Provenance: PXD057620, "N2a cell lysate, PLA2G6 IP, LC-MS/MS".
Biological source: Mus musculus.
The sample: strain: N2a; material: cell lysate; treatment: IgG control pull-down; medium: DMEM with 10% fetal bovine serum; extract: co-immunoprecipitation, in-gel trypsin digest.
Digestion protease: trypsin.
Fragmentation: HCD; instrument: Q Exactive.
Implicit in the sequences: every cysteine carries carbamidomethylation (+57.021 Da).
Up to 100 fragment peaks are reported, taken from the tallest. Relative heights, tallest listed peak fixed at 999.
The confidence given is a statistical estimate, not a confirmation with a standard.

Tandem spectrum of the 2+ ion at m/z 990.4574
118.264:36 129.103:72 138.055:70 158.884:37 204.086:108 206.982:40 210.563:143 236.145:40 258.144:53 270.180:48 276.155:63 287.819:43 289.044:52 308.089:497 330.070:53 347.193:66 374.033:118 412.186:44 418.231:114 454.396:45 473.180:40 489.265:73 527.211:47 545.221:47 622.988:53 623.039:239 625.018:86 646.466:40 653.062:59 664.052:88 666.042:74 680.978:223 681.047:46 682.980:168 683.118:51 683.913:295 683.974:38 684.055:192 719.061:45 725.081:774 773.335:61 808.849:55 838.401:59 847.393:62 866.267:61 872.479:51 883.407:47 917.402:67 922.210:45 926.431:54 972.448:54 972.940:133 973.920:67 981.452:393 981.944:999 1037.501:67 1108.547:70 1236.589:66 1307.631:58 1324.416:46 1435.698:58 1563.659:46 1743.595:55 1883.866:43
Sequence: none found
Precursor neutral mass: 1978.900 Da